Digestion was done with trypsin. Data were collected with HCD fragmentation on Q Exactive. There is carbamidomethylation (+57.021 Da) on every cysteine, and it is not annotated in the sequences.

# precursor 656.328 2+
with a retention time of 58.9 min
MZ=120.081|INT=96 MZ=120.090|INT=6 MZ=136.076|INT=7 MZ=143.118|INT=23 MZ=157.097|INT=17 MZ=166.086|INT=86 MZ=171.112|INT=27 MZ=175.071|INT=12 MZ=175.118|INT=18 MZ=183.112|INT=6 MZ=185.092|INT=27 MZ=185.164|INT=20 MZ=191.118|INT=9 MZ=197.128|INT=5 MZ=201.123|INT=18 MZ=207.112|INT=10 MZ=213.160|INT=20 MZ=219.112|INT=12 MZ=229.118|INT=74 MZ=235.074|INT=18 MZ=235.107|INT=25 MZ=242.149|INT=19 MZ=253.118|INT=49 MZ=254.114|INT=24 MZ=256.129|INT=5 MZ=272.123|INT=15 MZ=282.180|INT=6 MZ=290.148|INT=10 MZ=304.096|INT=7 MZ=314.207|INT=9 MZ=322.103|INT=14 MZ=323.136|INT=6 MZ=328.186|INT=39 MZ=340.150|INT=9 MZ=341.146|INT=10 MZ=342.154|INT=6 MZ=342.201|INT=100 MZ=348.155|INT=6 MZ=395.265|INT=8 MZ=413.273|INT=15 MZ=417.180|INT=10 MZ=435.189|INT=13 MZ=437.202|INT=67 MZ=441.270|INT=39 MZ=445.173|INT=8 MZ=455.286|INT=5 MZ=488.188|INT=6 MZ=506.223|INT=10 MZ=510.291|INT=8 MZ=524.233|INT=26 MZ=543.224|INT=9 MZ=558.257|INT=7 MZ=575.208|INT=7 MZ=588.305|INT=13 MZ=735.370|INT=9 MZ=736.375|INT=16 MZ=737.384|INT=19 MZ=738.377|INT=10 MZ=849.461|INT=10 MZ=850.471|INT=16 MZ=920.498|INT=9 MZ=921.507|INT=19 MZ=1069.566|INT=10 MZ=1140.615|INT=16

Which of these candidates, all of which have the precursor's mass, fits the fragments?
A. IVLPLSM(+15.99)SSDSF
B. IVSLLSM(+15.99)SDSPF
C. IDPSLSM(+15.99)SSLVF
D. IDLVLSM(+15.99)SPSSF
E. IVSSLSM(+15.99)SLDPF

D (IDLVLSM(+15.99)SPSSF). Tally of matched b and y ions: 3 for A, 3 for B, 2 for C, 8 for D and 2 for E.

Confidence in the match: firm, 99%
Explained peaks:
342.201,b_3
120.081,F immonium
166.086,y_1
229.118,b_2
437.202,y_4
253.118,y_2
328.186,DLV internal
441.270,b_4
185.092,SP internal
524.233,y_5
235.107,y_2-H2O
254.114,SPS-H2O internal
185.164,LV-CO internal
213.160,LV internal
235.074,SM(+15.99) internal
201.123,a_2
157.097,SP-CO internal
272.123,SPS internal
413.273,a_4
322.103,SM(+15.99)S internal
435.189,LSM(+15.99)S internal
175.071,SS internal
506.223,y_5-H2O
340.150,y_3
314.207,a_3
304.096,SM(+15.99)S-H2O internal
348.155,LSM(+15.99) internal